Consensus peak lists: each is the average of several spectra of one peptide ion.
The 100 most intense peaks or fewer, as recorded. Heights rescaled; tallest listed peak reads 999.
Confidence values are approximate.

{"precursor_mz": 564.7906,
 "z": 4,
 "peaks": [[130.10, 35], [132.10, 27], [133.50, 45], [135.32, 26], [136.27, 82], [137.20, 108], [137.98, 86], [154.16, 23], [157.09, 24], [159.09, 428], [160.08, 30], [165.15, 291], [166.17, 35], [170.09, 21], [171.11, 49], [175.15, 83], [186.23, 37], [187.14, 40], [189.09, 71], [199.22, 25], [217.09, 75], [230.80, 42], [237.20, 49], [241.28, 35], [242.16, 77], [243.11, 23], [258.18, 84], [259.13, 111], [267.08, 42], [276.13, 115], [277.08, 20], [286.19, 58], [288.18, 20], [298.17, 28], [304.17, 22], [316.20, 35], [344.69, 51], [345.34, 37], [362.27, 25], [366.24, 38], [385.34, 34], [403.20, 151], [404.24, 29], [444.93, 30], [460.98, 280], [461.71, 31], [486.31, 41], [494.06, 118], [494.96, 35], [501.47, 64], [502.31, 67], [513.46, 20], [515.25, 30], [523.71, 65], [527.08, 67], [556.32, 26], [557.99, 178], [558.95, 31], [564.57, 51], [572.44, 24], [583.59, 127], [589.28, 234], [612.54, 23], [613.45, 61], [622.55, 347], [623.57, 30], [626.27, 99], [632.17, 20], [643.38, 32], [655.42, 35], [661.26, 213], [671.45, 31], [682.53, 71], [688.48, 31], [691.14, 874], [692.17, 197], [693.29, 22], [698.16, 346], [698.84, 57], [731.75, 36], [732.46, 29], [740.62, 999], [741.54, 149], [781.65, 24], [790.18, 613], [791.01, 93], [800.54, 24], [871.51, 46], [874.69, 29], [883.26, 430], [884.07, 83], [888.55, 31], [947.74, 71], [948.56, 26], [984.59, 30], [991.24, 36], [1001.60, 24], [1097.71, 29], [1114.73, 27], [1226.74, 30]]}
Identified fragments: y1 +R 175.15; y2 +E 304.17; y4 +ER 589.28; y5 +V 688.48; y7 +AE 888.55; y8 +L 1001.60; y9 +L 1114.73; y9++ 557.99; y10++ +E 622.55; y11++ +H 691.14; y11+++ 460.98; y12++ +V 740.62; y12+++ 494.06; y13++ +V 790.18; y14++ +W 883.26; b2 +FQ 276.13; b2-H2O 258.18; b2-NH3 259.13; b5-NH3 or y16+++ 661.26; imm W 159.09
Sequences that fit:
1. FQSEWVVHELLAEVERER	confident
Chemical formula: C101H154N28O31; Calculated mass: 2255.1335 Da; Backbone bonds with an ion: 13 of 17

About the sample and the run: Species of origin: Zea mays. Peptide fragmentation: HCD. Expect fragment mass errors of up to 0.5 m/z.